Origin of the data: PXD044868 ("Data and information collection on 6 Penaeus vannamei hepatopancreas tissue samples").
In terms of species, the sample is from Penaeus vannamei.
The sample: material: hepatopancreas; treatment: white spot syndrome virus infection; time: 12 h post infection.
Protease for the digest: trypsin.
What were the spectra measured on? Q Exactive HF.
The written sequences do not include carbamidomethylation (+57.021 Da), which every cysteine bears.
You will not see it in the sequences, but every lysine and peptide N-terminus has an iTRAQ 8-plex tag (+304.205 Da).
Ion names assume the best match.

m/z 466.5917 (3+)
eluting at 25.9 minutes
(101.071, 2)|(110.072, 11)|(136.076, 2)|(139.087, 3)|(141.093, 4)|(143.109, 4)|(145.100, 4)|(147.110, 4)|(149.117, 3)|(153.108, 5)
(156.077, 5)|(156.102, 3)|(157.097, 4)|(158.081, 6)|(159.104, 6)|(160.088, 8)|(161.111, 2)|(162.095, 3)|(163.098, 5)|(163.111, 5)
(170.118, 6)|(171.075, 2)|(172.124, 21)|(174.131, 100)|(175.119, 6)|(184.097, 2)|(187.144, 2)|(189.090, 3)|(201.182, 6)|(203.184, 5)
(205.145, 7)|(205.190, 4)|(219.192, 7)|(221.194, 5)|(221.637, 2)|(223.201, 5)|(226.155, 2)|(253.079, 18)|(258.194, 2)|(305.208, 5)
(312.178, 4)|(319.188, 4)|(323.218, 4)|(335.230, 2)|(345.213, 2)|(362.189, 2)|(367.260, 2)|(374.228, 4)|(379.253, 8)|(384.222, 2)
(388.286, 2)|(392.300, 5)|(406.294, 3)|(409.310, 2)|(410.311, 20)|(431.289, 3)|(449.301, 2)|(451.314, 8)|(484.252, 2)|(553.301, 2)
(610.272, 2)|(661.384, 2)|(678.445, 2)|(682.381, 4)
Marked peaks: none
Matches: unknown
Observed mass: 1396.753 Da